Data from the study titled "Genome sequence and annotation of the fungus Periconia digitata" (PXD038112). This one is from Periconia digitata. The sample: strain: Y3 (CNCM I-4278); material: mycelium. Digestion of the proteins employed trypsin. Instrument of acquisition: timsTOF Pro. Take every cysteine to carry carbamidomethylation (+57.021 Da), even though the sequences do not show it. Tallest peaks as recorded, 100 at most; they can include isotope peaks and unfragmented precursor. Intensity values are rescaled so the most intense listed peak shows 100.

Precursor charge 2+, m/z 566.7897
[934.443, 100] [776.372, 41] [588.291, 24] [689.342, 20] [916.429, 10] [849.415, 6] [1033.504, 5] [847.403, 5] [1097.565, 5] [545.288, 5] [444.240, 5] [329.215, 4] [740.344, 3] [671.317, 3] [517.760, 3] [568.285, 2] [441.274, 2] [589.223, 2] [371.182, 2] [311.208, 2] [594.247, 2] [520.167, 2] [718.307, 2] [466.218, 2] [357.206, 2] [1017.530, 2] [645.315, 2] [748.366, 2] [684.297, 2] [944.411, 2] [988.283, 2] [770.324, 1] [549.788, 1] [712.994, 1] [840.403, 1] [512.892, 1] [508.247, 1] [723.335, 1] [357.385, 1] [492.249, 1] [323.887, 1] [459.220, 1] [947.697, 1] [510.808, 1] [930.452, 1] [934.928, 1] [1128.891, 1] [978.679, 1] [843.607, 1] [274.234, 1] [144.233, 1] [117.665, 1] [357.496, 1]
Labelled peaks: 329.215 = a4, 357.206 = b4, 444.240 = b5, 508.247 = y11-H2O²⁺, 545.288 = b6, 588.291 = y6, 689.342 = y7, 776.372 = y8, 840.403 = b9-H2O, 847.403 = y9, 916.429 = y10-H2O, 934.443 = y10, 1033.504 = y11
Putative peptide: VVSASTPSEGAK
Estimated probability: 99%
Chemical formula: C47H81N13O19; Error: -10.9 ppm; Share of listed intensity explained: 78%